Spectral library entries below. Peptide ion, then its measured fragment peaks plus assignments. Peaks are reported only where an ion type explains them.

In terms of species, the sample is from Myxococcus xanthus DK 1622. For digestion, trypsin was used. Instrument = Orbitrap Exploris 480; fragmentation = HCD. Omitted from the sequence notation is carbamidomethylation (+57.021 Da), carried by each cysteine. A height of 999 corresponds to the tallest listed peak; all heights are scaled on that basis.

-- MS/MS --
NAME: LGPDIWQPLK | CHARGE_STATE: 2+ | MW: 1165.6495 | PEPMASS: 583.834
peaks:
260.1980[35] (y2)
270.1087[139] (internal-GPD)
315.1450[21] (internal-WQ)
326.1719[65] (internal-PDI)
355.1971[83] (a4)
357.2499[420] (y3)
365.1822[25] (b4-18)
383.1929[117] (b4)
467.3002[36] (y4-18)
468.2828[125] (y4-17)
485.3097[80] (y4)
489.7720[16] (y8-18^2+)
496.2762[27] (b5)
498.7796[999] (y8^2+)
512.2508[23] (internal-PDIW)
518.2855[25] (y9-18^2+)
527.2894[183] (y9^2+)
574.8226[17] (parent-18^2+)
640.3090[73] (internal-PDIWQ)
671.3880[386] (y5)
682.3577[23] (b6)
784.4727[220] (y6)
793.3887[18] (b7-17)
810.4178[39] (b7)
899.4987[277] (y7)
907.4682[21] (b8)
996.5530[151] (y8)
1020.5485[15] (b9)
1053.5724[253] (y9)
Reliability: 99%

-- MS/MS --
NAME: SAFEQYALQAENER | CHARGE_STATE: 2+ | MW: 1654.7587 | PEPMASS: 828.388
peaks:
258.1085[80] (internal-EQ)
277.1180[284] (internal-FE)
288.1352[37] (b3-18)
292.1291[34] (internal-QY)
304.1632[56] (y2)
306.1447[261] (b3)
348.1559[27] (internal-AFE)
405.1764[205] (internal-FEQ)
407.1915[59] (a4)
417.1763[58] (b4-18)
418.2041[176] (y3)
435.1870[183] (b4)
545.2327[52] (b5-18)
546.2215[39] (b5-17)
547.2468[199] (y4)
563.2459[117] (b5)
602.2886[87] (y10-18^2+)
611.2931[41] (y10^2+)
618.2831[507] (y5)
698.3162[27] (a6)
708.2991[79] (b6-18)
709.2859[43] (b6-17)
726.3090[112] (b6)
728.3333[50] (y6-18)
729.3171[81] (y6-17)
746.3414[622] (y6)
779.3345[59] (b7-18)
780.3260[35] (b7-17)
797.3459[106] (b7)
859.4258[679] (y7)
892.4197[26] (b8-18)
910.4338[56] (b8)
913.4360[51] (y8-17)
930.4628[999] (y8)
1076.5020[51] (y9-17)
1093.5265[858] (y9)
1204.5598[115] (y10-17)
1221.5850[427] (y10)
1333.6038[51] (y11-17)
1350.6304[204] (y11)
Reliability: 99%

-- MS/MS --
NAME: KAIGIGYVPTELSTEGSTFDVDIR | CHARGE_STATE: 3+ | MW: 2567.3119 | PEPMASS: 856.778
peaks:
288.2034[482] (y2)
310.1389[122] (internal-PTE-18)
328.1506[163] (internal-PTE)
403.2314[158] (y3)
441.2335[120] (internal-PTEL)
483.3302[145] (b5)
502.3009[135] (y4)
556.3098[151] (b11-18^2+)
565.3214[109] (b11^2+)
611.2833[90] (y11-18^2+)
617.3234[203] (y5)
621.8525[87] (b12^2+)
703.4193[125] (b7)
764.3947[362] (y6)
802.4825[817] (b8)
848.4141[83] (y7-17)
865.4414[251] (y7)
883.9225[74] (y16^2+)
952.4766[322] (y8)
1009.4940[999] (y9)
1120.5128[89] (y10-18)
1129.6277[438] (b11)
1138.5393[325] (y10)
1239.5865[248] (y11)
1326.6123[213] (y12)
1329.7340[114] (b13)
Reliability: 99%

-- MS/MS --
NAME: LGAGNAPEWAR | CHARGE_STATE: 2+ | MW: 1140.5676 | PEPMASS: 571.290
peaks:
271.1771[25] (a4)
299.1720[23] (b4)
300.1331[35] (internal-GAGN)
314.1463[37] (internal-AGNA)
329.6700[57] (y5^2+)
365.1853[38] (y6^2+)
396.1885[197] (b5-17)
432.2381[87] (y3)
456.2563[23] (a6)
467.2271[49] (b6-17)
484.2513[60] (b6)
561.2778[45] (y4)
562.2928[50] (parent-18^2+)
658.3315[999] (y5)
729.3688[284] (y6)
843.4139[157] (y7)
883.4085[29] (y8-17)
900.4338[323] (y8)
971.4700[123] (y9)
1011.4670[30] (y10-17)
1028.4963[328] (y10)
Reliability: 99%